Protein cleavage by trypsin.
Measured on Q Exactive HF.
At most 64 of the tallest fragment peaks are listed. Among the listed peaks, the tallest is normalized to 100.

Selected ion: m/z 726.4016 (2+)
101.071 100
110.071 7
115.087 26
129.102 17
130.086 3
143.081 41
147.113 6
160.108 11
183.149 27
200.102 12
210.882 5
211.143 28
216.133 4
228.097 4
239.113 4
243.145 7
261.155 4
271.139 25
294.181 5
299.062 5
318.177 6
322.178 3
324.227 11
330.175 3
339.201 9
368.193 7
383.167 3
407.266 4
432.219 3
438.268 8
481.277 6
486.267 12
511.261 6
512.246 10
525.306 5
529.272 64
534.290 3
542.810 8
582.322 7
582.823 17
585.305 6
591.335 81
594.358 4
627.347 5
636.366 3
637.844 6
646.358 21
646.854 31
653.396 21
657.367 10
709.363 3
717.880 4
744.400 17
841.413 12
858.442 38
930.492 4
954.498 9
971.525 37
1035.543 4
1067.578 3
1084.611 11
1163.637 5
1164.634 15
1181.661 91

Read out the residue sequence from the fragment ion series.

Precursor m/z = 726.4016, charge = 2+, neutral mass = 1450.789 Da.

y series, C-terminal residue first, counted from water plus a proton (19.018):
y1 147.113: +128.095 = K
y2 261.155: +114.042 = N
y3 318.177: +57.022 = G
y4 432.219: +114.042 = N
y5 529.272: +97.053 = P
y6 657.367: +128.095 = K
y7 744.400: +87.033 = S
y8 858.442: +114.042 = N
y9 971.525: +113.083 = L/I
y10 1084.611: +113.086 = L/I
y11 1181.661: +97.050 = P
From the last y ion to the intact peptide (MH+): 270.13 = a gap that fits N + R (order open)

b-ion series, N-terminus onward, starting at 1.007 (a proton):
b2 143.081: +142.074 = possibly A + A
b3 271.139: +128.058 = Q
b4 368.193: +97.054 = P
b5 481.277: +113.084 = L/I
b6 594.358: +113.081 = L/I

Putting the steps together: [gap 142.074]QPLLNSKPNGNK. This is not a full sequence. L stands for leucine or isoleucine, which have the same mass.

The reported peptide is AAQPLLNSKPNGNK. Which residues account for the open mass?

142.074 = AA (calculated 142.074)
Total: 1450.789 Da calculated, 1450.789 Da from the precursor.

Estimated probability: 99%
Fragment matches: 101.071 [imm. Q], 115.087 [a2], 129.102 [y1-H2O], 130.086 [y1-NH3], 143.081 [b2], 147.113 [y1], 183.149 [PL-CO internal], 200.102 [AQ internal], 211.143 [PL internal], 216.133 [SK internal], 243.145 [a3], 261.155 [y2], 271.139 [b3], 318.177 [y3], 324.227 [PLL internal], 330.175 [NSK internal], 339.201 [QPL internal], 368.193 [b4], 383.167 [PNGN internal], 432.219 [y4], 438.268 [PLLN internal], 481.277 [b5], 486.267 [y9²⁺], 512.246 [y5-NH3], 525.306 [PLLNS internal], 529.272 [y5], 534.290 [y10-NH3²⁺], 542.810 [y10²⁺], 582.823 [y11-NH3²⁺], 591.335 [y11²⁺], 594.358 [b6], 646.358 [y12-H2O²⁺], 646.854 [y12-NH3²⁺], 653.396 [PLLNSK internal], 657.367 [y6], 744.400 [y7], 841.413 [y8-NH3], 858.442 [y8], 954.498 [y9-NH3], 971.525 [y9], 1067.578 [y10-NH3], 1084.611 [y10], 1164.634 [y11-NH3], 1181.661 [y11]